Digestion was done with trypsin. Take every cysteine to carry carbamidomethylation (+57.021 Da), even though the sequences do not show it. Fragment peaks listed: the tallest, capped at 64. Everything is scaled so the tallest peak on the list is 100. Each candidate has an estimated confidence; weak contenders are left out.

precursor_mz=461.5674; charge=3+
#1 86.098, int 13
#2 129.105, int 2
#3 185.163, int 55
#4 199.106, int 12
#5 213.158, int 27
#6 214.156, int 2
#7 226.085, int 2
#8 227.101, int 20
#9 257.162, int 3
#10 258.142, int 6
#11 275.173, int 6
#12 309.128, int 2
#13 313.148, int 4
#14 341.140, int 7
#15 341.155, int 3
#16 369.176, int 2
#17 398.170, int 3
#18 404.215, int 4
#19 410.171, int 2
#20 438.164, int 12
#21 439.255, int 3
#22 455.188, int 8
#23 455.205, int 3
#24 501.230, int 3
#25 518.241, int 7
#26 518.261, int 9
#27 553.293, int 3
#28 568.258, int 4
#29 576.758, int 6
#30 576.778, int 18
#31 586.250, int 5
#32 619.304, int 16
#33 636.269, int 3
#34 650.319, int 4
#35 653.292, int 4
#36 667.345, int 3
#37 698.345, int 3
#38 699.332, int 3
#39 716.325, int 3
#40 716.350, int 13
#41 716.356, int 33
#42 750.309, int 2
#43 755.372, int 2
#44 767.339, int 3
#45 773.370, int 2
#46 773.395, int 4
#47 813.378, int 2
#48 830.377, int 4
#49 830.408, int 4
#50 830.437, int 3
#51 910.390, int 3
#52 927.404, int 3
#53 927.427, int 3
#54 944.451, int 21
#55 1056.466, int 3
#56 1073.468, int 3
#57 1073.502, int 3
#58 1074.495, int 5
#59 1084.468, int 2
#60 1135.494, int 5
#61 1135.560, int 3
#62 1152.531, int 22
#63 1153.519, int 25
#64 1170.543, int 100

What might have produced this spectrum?
LVPENGGPTNEQK, 0.99

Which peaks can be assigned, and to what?
  86.10 imm L/I
  185.16 a2
  199.11 internal PT
  213.16 b2
  227.10 internal PE
  257.16 y2-H2O
  258.14 y2-NH3
  275.17 y2
  398.17 internal PENG
  404.22 y3
  439.26 b4
  455.19 internal PENGG
  501.23 y4-NH3
  518.26 y4
  553.29 b5
  576.76 y11-H2O++
  619.30 y5
  650.32 b7-NH3
  667.35 b7
  698.35 y6-H2O
  699.33 y6-NH3
  716.36 y6
  755.37 y7-H2O
  773.37 y7
  813.38 y8-NH3
  830.41 y8
  927.43 y9-NH3
  944.45 y9
  1056.47 y10-NH3
  1073.50 y10
  1152.53 y11-H2O
  1153.52 y11-NH3
  1170.54 y11

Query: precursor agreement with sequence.
The calculated m/z is 461.5685, so the error is -2.4 ppm.

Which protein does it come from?
Probable tautomerase HP_0924 (HP_0924, O25581, Helicobacter pylori), residues 8 to 20.

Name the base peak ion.
Ion: y11. m/z: 1170.543. Corresponds to the last 11 residues (PENGGPTNEQK), charge 1+.